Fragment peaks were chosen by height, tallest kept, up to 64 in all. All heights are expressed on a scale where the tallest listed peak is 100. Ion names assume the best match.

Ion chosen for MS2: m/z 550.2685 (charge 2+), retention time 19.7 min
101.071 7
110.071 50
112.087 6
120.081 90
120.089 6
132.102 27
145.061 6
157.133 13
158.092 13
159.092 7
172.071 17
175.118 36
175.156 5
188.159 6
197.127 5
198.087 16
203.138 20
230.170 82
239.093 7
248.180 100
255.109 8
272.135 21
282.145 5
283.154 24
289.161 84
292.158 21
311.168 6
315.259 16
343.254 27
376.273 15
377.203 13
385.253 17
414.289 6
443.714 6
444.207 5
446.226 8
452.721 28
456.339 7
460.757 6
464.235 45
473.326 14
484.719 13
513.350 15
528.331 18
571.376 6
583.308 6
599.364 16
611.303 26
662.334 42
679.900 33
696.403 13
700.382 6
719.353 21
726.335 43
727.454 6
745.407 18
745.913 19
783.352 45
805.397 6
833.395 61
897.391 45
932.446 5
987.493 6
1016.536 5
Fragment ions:
* 132.102 = y1
* 203.138 = y2
* 377.203 = b1
* 464.235 = b2
* 611.303 = b3
* 726.335 = b4
* 783.352 = b5
* 897.391 = b6
* 446.226 = b2-H2O
* 662.334 = b4-CH4SO
* 719.353 = b5-CH4SO
* 833.395 = b6-CH4SO
* 583.308 = a3
* 120.081 = imm. F
* 230.170 = cleaved tag
Proposed peptides:
  (+229.16)-M(+15.99)SFDGNAL	high
Calculated monoisotopic mass: 1098.5219 Da | Precursor error: +0.5 ppm | Backbone bonds with an ion: 7 of 7 | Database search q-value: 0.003 | Organism: Qipengyuania flava | Order not fixed by the main ion series: none

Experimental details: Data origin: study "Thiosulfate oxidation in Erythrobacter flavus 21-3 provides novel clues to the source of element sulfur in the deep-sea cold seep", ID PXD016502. Sample origin: Qipengyuania flava. The sample: strain: 21-3; genome: CP032228; material: cells; genotype: wild type; medium: 2216E marine broth in artificial seawater. Proteolysis was carried out with trypsin. Setup: Q Exactive Plus, HCD.